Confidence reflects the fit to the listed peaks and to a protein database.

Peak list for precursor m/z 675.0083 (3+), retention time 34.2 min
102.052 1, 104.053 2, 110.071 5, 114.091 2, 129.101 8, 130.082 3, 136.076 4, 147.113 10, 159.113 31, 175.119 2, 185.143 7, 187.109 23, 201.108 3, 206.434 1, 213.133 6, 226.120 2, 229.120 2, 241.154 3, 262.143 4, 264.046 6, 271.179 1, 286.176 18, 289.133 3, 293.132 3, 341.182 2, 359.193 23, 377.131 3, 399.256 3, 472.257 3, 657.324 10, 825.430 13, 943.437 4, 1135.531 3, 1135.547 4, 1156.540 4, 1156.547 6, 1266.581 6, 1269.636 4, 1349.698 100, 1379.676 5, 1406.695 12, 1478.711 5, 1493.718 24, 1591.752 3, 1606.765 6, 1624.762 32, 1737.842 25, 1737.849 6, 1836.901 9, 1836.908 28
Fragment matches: 147.11: y1 +K | 262.14: y2 +D | 359.19: y3 +P | 1156.54: y11 | 1269.64: y12 +L | 1406.70: y13 +H | 1493.72: y14 +S | 1624.76: y15 +M | 1737.84: y16 +L | 1836.91: y17 +V | 187.11: b2 +SV | 286.18: b3 +V | 399.26: b4 +L | 1349.70: b13 | 129.10: y1-H2O | 341.18: y3-H2O | 1606.77: y15-H2O | 159.11: a2 | 104.05: immonium M | 110.07: immonium H
Best candidate: SVVLMSHLGRPDGSPMPDK (prob. 99%)
Modified residues: none | Formula: C86H143N25O27S2 | Calculated monoisotopic mass: 2022.0027 Da | Error: +0.2 ppm | Explained intensity: 73% | Bonds covered: 11 of 18 | Observed mass: 2022.003 Da | Residues whose order the peaks leave open: S1-V2, G9-G13, S14-M16

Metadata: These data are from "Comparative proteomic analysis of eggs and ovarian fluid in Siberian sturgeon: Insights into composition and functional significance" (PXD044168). organism=Acipenser baerii. Digestion protease: trypsin. Acquired on Orbitrap Exploris 480.